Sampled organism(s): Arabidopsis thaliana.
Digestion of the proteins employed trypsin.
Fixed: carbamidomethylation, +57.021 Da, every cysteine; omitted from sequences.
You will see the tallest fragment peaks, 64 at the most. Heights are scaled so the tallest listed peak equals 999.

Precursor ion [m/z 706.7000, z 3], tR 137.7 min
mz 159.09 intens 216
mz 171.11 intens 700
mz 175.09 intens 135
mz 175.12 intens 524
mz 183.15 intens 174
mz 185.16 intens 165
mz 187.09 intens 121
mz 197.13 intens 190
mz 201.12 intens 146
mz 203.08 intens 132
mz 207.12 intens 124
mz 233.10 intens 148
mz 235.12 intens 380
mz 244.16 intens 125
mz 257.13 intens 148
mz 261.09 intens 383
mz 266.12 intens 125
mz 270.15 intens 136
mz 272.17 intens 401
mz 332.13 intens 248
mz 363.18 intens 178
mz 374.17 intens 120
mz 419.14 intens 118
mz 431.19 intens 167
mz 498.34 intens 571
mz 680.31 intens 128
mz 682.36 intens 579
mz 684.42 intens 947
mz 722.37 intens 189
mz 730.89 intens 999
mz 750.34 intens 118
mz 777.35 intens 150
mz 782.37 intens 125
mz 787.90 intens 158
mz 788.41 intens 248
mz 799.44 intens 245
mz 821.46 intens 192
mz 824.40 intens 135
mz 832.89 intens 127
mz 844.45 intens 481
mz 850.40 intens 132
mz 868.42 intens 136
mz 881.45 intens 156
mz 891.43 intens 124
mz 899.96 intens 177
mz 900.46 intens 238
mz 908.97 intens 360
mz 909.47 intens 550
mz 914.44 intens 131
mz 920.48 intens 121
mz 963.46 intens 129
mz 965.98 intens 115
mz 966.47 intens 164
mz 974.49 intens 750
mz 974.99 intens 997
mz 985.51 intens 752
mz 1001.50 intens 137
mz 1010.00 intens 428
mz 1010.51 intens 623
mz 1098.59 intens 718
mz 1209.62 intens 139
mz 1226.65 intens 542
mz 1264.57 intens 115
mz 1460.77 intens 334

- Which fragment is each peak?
  175.12 -> y1 +R | 498.34 -> y4 +PLL | 684.42 -> y5 +W | 799.44 -> y6 +D | 985.51 -> y8 +GE | 1098.59 -> y9 +L | 1226.65 -> y10 +Q | 682.36 -> y11++ +H | 1460.77 -> y12 +P | 730.89 -> y12++ | 787.90 -> y13++ +N | 844.45 -> y14++ +L | 908.97 -> y15++ +E | 974.49 -> y16++ +M | 1010.00 -> y17++ +A | 171.11 -> b2 +VA | 431.19 -> b4 +ME | 1209.62 -> y10-NH3 | 722.37 -> y12-NH3++ | 899.96 -> y15-H2O++ | 965.98 -> y16-NH3++ | 1001.50 -> y17-NH3++ | 175.09 -> int AM-CO | 203.08 -> int AM | 207.12 -> int PH-CO | 233.10 -> int ME-CO | 235.12 -> int PH | 261.09 -> int ME | 266.12 -> int HQ | 332.13 -> int AME | 363.18 -> int PHQ | 374.17 -> int MEL | 159.09 -> imm. W | 900.46 -> y15-H2O++ 13C | 909.47 -> y15++ 13C | 966.47 -> y16-NH3++ 13C | 974.99 -> y16++ 13C | 1010.51 -> y17++ 13C

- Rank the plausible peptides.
  VAMELNPHQLGEDWPLLR 99%

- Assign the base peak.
  The ion y12++ accounts for m/z 730.89: the last 12 residues (PHQLGEDWPLLR), charge 2+.

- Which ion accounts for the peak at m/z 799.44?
  You are looking at y6 at m/z 799.44, which corresponds to the last 6 residues (DWPLLR), charge 1+.